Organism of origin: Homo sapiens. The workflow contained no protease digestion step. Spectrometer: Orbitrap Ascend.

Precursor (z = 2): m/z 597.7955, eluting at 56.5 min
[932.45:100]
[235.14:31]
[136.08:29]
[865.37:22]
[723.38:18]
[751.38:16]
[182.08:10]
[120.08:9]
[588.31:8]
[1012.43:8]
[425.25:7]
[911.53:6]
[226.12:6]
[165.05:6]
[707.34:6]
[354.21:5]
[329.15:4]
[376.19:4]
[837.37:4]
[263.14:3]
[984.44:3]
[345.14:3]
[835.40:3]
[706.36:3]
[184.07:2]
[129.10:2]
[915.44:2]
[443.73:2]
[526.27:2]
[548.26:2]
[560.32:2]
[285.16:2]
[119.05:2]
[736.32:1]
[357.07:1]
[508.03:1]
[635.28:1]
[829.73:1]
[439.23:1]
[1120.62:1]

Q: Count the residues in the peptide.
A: 9 amino acid residues.

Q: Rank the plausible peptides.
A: VYPQKAYYY
Match confidence: confident

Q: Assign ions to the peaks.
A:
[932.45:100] y(7)+
[235.14:31] a(2)+
[136.08:29] Imm-Y
[865.37:22] unassigned
[723.38:18] unassigned
[751.38:16] internal-PQKAYY
[182.08:10] y(1)+
[120.08:9] unassigned
[588.31:8] internal-PQKAY
[1012.43:8] unassigned
[425.25:7] internal-PQKA
[911.53:6] unassigned
[226.12:6] internal-PQ
[165.05:6] unassigned
[707.34:6] y(5)+
[354.21:5] internal-PQK
[329.15:4] unassigned
[376.19:4] unassigned
[837.37:4] unassigned
[263.14:3] b(2)+
[984.44:3] unassigned
[345.14:3] y(2)+
[835.40:3] y(6)+
[706.36:3] unassigned
[184.07:2] unassigned
[129.10:2] unassigned
[915.44:2] unassigned
[443.73:2] unassigned
[526.27:2] internal-KAYY
[548.26:2] y(8)++
[560.32:2] unassigned
[285.16:2] unassigned
[119.05:2] unassigned
[736.32:1] unassigned
[357.07:1] unassigned
[508.03:1] unassigned
[635.28:1] unassigned
[829.73:1] unassigned
[439.23:1] unassigned
[1120.62:1] unassigned

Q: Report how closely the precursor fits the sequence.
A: The deviation from the calculated m/z of 597.7951 is +0.6 ppm.

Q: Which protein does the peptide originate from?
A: Solute carrier family 53 member 1 (XPR1, Q9UBH6), residues 552 to 560.

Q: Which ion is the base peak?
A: The signal at m/z 932.45 corresponds to y(7)+, namely the last 7 residues (PQKAYYY), charge 1+.

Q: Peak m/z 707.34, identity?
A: That peak, m/z 707.34, is y(5)+: the last 5 residues (KAYYY), charge 1+.